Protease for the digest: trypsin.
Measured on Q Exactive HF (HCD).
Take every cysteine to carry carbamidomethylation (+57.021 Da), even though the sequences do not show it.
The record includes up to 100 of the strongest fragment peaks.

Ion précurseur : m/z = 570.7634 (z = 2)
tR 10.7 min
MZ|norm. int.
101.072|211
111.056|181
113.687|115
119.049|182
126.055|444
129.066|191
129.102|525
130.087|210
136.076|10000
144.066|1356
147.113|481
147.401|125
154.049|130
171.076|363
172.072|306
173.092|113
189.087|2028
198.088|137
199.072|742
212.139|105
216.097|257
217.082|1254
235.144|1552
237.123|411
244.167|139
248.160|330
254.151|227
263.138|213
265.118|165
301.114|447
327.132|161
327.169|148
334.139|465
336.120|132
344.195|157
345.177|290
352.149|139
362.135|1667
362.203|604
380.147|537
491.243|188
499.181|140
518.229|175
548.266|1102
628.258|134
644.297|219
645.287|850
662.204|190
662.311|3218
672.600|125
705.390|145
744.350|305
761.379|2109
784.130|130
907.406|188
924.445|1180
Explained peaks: 129.102 (y1-18); 130.087 (y1-17); 136.076 (immonium Y); 147.113 (y1); 172.072 (internal-NG); 189.087 (a2); 198.088 (internal-NT-18); 199.072 (b2-18); 216.097 (internal-NT); 217.082 (b2); 235.144 (internal-YV-28); 237.123 (internal-TY-28); 248.160 (y2); 263.138 (internal-YV); 265.118 (internal-TY); 301.114 (internal-NGE); 344.195 (y3-18); 345.177 (y3-17); 352.149 (a3); 362.135 (b3-18); 362.203 (y3); 380.147 (b3); 491.243 (y4); 548.266 (y5); 644.297 (y6-18); 645.287 (y6-17); 662.311 (y6); 744.350 (y7-17); 761.379 (y7); 924.445 (y8)
Likeliest peptide: DTYVNGENTK
ID confidence: 0.99
Monoisotopic mass: 1139.5095 Da
Intensity explained: 84%
Bond coverage: 8 of 9
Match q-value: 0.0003
Observed mass: 1139.512 Da
Residues whose order the peaks leave open: D1-T2